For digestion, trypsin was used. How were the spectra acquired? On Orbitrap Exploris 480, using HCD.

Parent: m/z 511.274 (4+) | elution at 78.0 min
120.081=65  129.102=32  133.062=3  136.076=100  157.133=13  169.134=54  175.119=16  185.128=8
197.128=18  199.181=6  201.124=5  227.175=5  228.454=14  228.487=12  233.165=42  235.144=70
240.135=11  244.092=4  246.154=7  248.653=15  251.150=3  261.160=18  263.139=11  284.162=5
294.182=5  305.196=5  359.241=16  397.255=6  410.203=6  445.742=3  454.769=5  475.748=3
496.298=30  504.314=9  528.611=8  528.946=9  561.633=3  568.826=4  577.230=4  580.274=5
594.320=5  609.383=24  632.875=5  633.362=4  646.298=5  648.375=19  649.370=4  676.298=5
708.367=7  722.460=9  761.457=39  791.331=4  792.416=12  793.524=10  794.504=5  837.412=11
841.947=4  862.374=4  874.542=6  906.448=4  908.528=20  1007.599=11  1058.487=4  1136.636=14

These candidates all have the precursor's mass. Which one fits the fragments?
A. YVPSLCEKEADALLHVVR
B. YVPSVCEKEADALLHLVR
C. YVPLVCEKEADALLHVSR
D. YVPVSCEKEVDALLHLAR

D, sequence YVPVSCEKEVDALLHLAR. b and y ions matched: 4 for A, 9 for B, 5 for C and 21 for D.

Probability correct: 99%
Fragment assignments: 136.08: imm Y, 157.13: internal AL-CO, 169.13: internal VP-CO, 175.12: y1, 185.13: internal AL, 197.13: internal VP, 199.18: internal LL-CO, 227.18: internal LL, 235.14: a2, 246.15: y2, 248.65: y4 2+, 251.15: internal LH, 263.14: b2, 284.16: internal PVS, 305.20: y5 2+, 359.24: y3, 397.26: y7 2+, 445.74: y16 4+, 454.77: y8 2+, 496.30: y4, 528.61: y14 3+, 528.95: y14 3+ 13C, 561.63: y15 3+, 568.83: y10 2+, 609.38: y5, 632.88: y11 2+, 722.46: y6, 792.42: y14 2+, 841.95: y15 2+, 906.45: b8, 908.53: y8, 1007.60: y9, 1136.64: y10